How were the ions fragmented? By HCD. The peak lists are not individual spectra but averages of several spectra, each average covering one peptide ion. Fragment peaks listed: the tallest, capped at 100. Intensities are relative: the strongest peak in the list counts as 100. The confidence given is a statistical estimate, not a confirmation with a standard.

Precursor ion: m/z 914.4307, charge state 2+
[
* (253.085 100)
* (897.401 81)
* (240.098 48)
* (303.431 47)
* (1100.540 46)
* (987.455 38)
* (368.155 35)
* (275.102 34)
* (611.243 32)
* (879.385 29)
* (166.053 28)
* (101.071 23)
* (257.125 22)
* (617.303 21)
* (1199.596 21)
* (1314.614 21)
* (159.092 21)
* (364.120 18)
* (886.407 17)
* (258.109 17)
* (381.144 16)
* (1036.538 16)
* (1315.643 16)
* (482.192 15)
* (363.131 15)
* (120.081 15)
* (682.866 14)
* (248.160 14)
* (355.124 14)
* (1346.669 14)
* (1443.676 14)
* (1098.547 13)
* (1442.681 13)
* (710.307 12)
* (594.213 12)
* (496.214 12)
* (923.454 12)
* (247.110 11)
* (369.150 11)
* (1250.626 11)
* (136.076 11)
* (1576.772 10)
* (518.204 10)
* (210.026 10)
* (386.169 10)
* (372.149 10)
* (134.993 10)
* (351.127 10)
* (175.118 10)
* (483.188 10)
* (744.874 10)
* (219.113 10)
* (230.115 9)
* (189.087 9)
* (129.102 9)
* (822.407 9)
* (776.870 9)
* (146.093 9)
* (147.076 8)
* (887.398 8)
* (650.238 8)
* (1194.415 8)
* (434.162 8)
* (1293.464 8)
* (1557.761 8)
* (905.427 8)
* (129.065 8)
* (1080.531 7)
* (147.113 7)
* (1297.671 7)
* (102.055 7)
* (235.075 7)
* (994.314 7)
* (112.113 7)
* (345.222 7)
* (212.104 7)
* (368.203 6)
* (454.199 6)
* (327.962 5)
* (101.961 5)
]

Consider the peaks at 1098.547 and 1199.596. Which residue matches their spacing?
Observed 101.049, residue mass 101.048, matched to threonine (T).

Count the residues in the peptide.
Residues: 15.

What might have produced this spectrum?
EQQQDVITRTFTQSM(ox)
Confidence: near certain, 99%

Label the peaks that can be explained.
101.071 [imm Q], 102.055 [a1], 120.081 [imm F], 166.053 [y1], 189.087 [y2-CH4SO], 230.115 [a2], 235.075 [y2-H2O], 240.098 [b2-H2O], 253.085 [y2], 257.125 [int QQ], 258.109 [b2], 363.131 [y3-H2O], 364.120 [y3-NH3], 368.155 [b3-H2O], 372.149 [int QQD], 381.144 [y3], 386.169 [b3], 482.192 [y4], 483.188 [y4 M+1], 496.214 [b4-H2O], 611.243 [b5-H2O], 710.307 [b6-H2O], 776.870 [y13-H2O 2+], 822.407 [y7-CH4SO], 886.407 [y7], 887.398 [y7 M+1], 905.427 [parent-H2O 2+], 923.454 [y8-CH4SO], 987.455 [y8], 1036.538 [y9-CH4SO], 1080.531 [b9-H2O], 1098.547 [b9], 1100.540 [y9], 1199.596 [b10], 1250.626 [y11-CH4SO], 1346.669 [b11], 1442.681 [y12], 1443.676 [y12 M+1], 1557.761 [b13-H2O]